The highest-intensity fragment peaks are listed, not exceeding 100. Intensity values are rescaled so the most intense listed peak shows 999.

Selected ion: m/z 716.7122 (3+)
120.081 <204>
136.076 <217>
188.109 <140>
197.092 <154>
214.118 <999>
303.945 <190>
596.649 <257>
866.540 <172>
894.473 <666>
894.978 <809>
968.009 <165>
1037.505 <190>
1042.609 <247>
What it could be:
#1 VNFMIIGGGM(+15.99)AYTFLKELK (confidence 40%)
#2 VNFM(+15.99)IIGGGMAYTFLKELK (confidence 20%)
#3 other (confidence 40%)
Peaks accounted for, assuming the first: {"214.12": "b2", "894.98": "y16++ isotope", "894.47": "y16++", "596.65": "y16+++", "136.08": "imm(Y)", "120.08": "imm(F)", "968.01": "y17++", "197.09": "b2-NH3"}

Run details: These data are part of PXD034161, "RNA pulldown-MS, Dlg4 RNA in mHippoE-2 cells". This sample is of Mus musculus origin. The study seeks RNA-binding proteins that prefer m6A-modified RNA, using a biotinylated RNA bait from a known m6A site in the Dlg4 (PSD-95) mRNA 3'-UTR. Lysates of a mouse hippocampal cell line were pulled down with m6A-RNA, unmodified A-RNA or no RNA, and the eluates were compared by proteomics. Biotinylated synthetic RNA baits (A or m6A) on streptavidin-agarose incubated with mHippoE-2 cell lysate, washed at least five times, eluted with free biotin; LC-MS/MS on Q Exactive HF. Conditions of this sample: strain: mHippoE-2; material: hippocampal cell line lysate; extract: RNA pulldown, streptavidin-agarose, biotin elution. Cleavage enzyme: trypsin. Acquired on Q Exactive HF.